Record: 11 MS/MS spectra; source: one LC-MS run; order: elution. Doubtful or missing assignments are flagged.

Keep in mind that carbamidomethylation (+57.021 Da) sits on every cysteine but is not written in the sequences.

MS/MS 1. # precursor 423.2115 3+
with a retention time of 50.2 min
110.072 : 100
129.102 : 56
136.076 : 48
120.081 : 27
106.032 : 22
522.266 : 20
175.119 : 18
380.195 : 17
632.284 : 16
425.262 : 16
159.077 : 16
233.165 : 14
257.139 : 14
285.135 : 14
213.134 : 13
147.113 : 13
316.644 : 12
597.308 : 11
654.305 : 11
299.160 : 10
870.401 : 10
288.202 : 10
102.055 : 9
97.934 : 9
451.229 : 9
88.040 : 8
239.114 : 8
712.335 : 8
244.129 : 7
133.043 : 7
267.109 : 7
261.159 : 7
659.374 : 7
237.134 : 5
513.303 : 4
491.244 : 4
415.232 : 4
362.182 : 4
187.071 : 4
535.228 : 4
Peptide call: HFLSADGDHLR 0.99
PTMs: none
Share of listed intensity explained: 50%
Organism: Nematostella vectensis
Assignments: {"immonium D": 88.04, "immonium H": 110.07, "immonium F": 120.08, "internal SA": 159.08, "y1": 175.12, "internal AD": 187.07, "y3^2": 213.13, "internal FL-28": 233.17, "a2": 257.14, "internal FL": 261.16, "b2": 285.14, "y2": 288.20, "y5^2": 299.16, "y3": 425.26, "y5": 597.31, "y6": 712.34, "y8": 870.40}

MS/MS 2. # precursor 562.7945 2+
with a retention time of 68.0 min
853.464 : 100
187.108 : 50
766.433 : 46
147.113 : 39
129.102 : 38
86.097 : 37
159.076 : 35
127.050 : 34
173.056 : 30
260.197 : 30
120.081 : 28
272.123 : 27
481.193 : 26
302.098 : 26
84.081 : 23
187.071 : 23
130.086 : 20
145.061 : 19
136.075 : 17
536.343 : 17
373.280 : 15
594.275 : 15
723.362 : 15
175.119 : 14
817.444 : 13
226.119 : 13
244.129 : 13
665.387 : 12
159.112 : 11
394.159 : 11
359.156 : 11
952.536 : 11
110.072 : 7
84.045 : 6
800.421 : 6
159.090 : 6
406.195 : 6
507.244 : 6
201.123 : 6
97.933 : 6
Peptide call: GDVSTEYIIK 0.75
Assignments: {"immonium E-18": 84.05, "immonium K-17": 84.08, "immonium L/I": 86.10, "y1-18": 129.10, "y1-17": 130.09, "immonium Y": 136.08, "a2": 145.06, "y1": 147.11, "internal VS-28": 159.11, "b2": 173.06, "internal VS": 187.11, "a3": 244.13, "y2": 260.20, "b3": 272.12, "b4": 359.16, "y3": 373.28, "internal TEY": 394.16, "internal EYI": 406.20, "internal STEY": 481.19, "internal TEYI": 507.24, "y4": 536.34, "y5": 665.39, "y6": 766.43, "y7": 853.46, "y8": 952.54}

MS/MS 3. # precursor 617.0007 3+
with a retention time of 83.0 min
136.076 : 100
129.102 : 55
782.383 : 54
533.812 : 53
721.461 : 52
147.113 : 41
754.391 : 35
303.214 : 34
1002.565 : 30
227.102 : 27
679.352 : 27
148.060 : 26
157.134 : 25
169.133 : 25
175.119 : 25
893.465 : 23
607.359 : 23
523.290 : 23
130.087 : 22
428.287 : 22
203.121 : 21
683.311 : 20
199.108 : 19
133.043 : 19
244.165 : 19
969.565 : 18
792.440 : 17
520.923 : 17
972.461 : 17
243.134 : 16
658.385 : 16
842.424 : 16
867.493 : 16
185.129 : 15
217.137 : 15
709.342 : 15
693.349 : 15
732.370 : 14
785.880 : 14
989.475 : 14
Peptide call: FRESYVPPLTPELTAK at M+1 0.90
PTMs: none
Share of listed intensity explained: 38%
Organism: Nematostella vectensis
Assignments: {"y1-18": 129.10, "y1-17": 130.09, "immonium Y": 136.08, "y1": 147.11, "y10^2": 533.81, "b5": 683.31, "a6": 754.39, "b6": 782.38, "y9": 969.57}

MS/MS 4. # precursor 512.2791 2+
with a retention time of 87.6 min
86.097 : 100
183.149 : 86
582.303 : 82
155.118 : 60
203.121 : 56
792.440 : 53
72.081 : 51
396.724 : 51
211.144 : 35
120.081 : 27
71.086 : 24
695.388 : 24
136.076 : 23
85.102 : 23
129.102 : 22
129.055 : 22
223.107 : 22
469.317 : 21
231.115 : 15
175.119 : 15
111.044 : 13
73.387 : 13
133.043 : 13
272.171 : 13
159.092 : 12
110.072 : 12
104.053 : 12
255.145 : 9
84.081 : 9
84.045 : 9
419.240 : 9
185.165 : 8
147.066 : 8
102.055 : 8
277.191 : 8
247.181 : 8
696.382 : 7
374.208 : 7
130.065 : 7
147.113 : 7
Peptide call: VMPIYFPR at M+1 0.99
PTMs: none
Share of listed intensity explained: 66%
Organism: Nematostella vectensis
Assignments: {"immonium V": 72.08, "immonium L/I": 86.10, "immonium M": 104.05, "immonium F": 120.08, "immonium Y": 136.08, "y1": 175.12, "internal PI-28": 183.15, "a2": 203.12, "internal PI": 211.14, "b2": 231.12, "y2-17": 255.15, "y2": 272.17, "internal PIY": 374.21, "y6^2": 396.72, "y3": 419.24, "y4": 582.30, "y5": 695.39, "y6": 792.44}

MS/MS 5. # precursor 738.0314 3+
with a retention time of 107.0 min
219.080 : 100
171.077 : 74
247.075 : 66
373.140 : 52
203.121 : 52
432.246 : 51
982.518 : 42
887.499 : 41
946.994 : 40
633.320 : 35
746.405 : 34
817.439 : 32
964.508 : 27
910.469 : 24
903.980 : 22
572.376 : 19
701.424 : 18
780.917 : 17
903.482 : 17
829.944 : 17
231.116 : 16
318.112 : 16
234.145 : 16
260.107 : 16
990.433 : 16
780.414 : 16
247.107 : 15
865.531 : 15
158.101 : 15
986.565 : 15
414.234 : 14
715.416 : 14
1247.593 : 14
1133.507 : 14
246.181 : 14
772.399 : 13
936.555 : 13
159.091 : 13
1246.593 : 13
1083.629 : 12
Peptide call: DMASFNDRPVIFALSNPTSK at M+2 0.90
PTMs: none
Share of listed intensity explained: 55%
Assignments: {"a2": 219.08, "y2": 234.15, "b2": 247.08, "b3": 318.11, "y4-18": 414.23, "y4": 432.25, "y6": 633.32, "y13^2": 715.42, "y7": 746.41, "y8": 817.44, "y15^2": 829.94, "y16^2": 903.48, "y16^2 iso1": 903.98, "y17^2": 946.99, "y9": 964.51, "y18^2": 982.52, "b10": 1133.51, "b11": 1246.59, "b11 iso1": 1247.59}

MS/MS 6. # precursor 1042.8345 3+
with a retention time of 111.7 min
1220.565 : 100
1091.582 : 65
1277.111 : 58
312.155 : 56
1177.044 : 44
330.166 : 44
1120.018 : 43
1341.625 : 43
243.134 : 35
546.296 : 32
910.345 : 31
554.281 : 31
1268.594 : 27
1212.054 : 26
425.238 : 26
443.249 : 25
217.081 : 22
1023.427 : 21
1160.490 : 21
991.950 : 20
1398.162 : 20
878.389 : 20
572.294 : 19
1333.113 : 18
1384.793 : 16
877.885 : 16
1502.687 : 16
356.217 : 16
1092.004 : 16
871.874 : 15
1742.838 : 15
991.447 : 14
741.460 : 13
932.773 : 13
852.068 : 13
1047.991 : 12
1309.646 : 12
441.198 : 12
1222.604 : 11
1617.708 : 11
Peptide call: ESILELSNGSLNLHDTLQHLCETCGQR at M+2 0.99
PTMs: only the fixed ones
Share of listed intensity explained: 78%
Organism: Nematostella vectensis
Assignments: {"b2": 217.08, "internal LE": 243.13, "b3-18": 312.16, "b3": 330.17, "internal ILE": 356.22, "b4-18": 425.24, "b4": 443.25, "b5-18": 554.28, "b5": 572.29, "y14^2": 877.89, "y14^2 iso1": 878.39, "y7": 910.35, "y16^2": 991.45, "y16^2 iso1": 991.95, "y8": 1023.43, "y17^2": 1047.99, "y19^2": 1120.02, "y9": 1160.49, "y20^2": 1177.04, "y21-17^2": 1212.05, "y21^2": 1220.57, "y22-17^2": 1268.59, "y22^2": 1277.11, "y23-17^2": 1333.11, "y23^2": 1341.63, "y24^2": 1398.16, "y12": 1502.69, "y13": 1617.71}

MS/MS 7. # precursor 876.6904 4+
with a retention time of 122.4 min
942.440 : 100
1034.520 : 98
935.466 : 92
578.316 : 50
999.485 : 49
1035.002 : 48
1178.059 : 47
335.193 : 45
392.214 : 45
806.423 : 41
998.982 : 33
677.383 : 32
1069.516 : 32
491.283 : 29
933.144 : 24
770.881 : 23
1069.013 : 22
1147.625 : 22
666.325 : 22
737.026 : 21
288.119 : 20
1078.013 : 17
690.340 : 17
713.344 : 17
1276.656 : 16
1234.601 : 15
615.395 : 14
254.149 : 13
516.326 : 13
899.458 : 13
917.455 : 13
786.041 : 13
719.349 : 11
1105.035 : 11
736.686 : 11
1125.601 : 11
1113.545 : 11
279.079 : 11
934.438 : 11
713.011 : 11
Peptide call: SIGCKPIASLDHFNPDMLASAELVEEVSVGTSK at M+2 0.90
PTMs: only the fixed ones
Share of listed intensity explained: 69%
Organism: Nematostella vectensis
Assignments: {"internal SAE": 288.12, "y3": 335.19, "y4": 392.21, "y5": 491.28, "y6": 578.32, "b18^3": 666.33, "y7": 677.38, "b14^2": 770.88, "y8": 806.42, "y9-18": 917.46, "y9": 935.47, "b17^2": 942.44, "b18^2": 998.98, "b18^2 iso1": 999.49, "b20-18^2": 1069.01, "b20-17^2": 1069.52, "b20^2": 1078.01, "b21-17^2": 1105.04, "b21^2": 1113.55, "y11": 1147.63, "b22^2": 1178.06, "b23^2": 1234.60, "y12": 1276.66}

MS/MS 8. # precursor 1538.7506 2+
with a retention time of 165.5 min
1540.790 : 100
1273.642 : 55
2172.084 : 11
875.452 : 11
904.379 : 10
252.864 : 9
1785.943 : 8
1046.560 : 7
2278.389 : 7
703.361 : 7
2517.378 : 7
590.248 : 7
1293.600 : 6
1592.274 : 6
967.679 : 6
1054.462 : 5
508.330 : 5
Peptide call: MEDTLWQGLTDMLPGLPMGITAENLAEK at M+2 0.60
Assignments: {"b5": 590.25, "y6": 703.36, "y8": 875.45, "b7": 904.38, "y12": 1273.64, "y15": 1540.79}

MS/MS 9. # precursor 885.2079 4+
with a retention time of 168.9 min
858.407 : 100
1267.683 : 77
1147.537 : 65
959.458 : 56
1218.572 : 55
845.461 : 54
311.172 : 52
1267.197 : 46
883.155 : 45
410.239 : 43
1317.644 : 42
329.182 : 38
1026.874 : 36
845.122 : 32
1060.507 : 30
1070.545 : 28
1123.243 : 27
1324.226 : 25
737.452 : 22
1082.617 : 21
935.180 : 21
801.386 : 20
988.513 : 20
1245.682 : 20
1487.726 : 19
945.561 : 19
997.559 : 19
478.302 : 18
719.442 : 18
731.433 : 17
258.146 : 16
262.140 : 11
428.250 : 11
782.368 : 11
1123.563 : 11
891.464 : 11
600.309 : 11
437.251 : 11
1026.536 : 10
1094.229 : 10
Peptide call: AVSAMDCGVLPISHEAAAIGEIVYHTLGSIVLDK at M+1 0.90
PTMs: only the fixed ones
Share of listed intensity explained: 31%
Organism: Nematostella vectensis
Assignments: {"b3": 258.15, "y2": 262.14, "b4-18": 311.17, "b4": 329.18, "y7": 731.43, "y24^3": 845.12, "y24^3 iso1": 845.46, "y9": 945.56, "y29^3": 1026.54, "y29^3 iso1": 1026.87, "y10": 1082.62, "y11": 1245.68, "y24^2": 1267.20}

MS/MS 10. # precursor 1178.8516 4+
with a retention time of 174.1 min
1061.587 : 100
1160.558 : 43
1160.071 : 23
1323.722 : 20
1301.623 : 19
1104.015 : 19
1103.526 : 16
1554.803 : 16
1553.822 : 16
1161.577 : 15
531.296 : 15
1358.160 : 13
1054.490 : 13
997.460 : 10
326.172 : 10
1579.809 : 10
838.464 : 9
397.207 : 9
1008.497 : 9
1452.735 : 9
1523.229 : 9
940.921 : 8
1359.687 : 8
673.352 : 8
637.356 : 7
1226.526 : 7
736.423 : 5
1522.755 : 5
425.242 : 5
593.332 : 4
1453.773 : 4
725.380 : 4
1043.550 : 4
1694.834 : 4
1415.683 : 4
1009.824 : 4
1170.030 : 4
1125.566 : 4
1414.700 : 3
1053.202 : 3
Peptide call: LTEFWEQEYHKDMAALNVLPADILTNITEYVPEVVTFIEK at M+3 0.80; alternatively LTEFWEQEYHKDMAALNVLPADILTN(+0.98)ITEYVPEVVTFIEK at M+2 0.05
Deamidation and a 13C precursor both add about 1 Da.
Organism: Nematostella vectensis
Assignments (best match): {"b3-18": 326.17, "internal LPAD": 397.21, "internal VPEV": 425.24, "y9^2": 531.30, "y5": 637.36, "internal PEVVTF": 673.35, "y6": 736.42, "y9": 1061.59, "b18^2": 1103.53, "b19^2": 1160.07, "b9": 1226.53, "b22^2": 1301.62, "y11": 1323.72, "b23^2": 1358.16, "b24^2": 1414.70, "y13": 1553.82}

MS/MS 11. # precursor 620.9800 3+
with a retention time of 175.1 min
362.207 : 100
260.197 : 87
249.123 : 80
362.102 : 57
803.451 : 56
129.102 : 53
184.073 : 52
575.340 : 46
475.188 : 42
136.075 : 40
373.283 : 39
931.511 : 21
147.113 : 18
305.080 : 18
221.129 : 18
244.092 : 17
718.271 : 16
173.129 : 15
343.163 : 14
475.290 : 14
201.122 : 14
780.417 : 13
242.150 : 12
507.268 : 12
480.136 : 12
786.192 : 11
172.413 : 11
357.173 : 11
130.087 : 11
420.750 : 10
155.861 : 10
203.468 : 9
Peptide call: (+27.99)-M(+15.99)EGLQDVIQDIVSEIK 0.90
PTMs: formylation on the N-terminus and oxidation on M1
Share of listed intensity explained: 47%
Organism: Nematostella vectensis
Assignments: {"y1-18": 129.10, "y1-17": 130.09, "y1": 147.11, "y2": 260.20, "b2": 305.08, "internal QDV": 343.16, "b3": 362.10, "b4": 475.19, "y5": 575.34, "b6": 718.27, "y7": 803.45, "y8": 931.51}

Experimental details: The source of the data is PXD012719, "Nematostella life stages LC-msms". Species: Nematostella vectensis. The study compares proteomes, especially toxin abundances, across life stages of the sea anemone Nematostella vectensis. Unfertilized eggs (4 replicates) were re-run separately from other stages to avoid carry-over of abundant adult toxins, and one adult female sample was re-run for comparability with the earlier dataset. Digestion: trypsin. Data were collected with HCD fragmentation on Q Exactive.